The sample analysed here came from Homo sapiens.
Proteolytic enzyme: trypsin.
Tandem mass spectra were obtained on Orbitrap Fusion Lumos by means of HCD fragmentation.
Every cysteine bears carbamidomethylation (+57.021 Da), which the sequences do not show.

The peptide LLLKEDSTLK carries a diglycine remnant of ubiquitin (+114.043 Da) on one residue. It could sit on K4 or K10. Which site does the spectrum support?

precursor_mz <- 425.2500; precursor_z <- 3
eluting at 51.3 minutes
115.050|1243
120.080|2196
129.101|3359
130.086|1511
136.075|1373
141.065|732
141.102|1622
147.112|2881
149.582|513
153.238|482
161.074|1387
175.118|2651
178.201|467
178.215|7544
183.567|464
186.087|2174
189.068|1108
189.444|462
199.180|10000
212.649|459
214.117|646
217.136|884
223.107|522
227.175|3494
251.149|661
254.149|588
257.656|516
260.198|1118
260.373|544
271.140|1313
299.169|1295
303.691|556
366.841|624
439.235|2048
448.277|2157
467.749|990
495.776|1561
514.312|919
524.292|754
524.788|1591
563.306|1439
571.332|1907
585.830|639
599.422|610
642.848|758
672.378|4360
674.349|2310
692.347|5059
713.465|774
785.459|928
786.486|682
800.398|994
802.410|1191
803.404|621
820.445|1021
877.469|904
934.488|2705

Agreement with y1 at 147.112, y4 at 448.277 and y6 at 692.347 is found for K4 but not for K10. The modification resides on K4; written in full, LLLK[+114.0429]EDSTLK.

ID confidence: high
Assigned peaks: 147.112 y1, 260.198 y2, 448.277 y4, 563.306 y5, 692.347 y6, 934.488 y7, 467.749 y7^2+, 524.292 y8^2+, 227.175 b2, 129.101 y1-H2O, 130.086 y1-NH3, 199.180 a2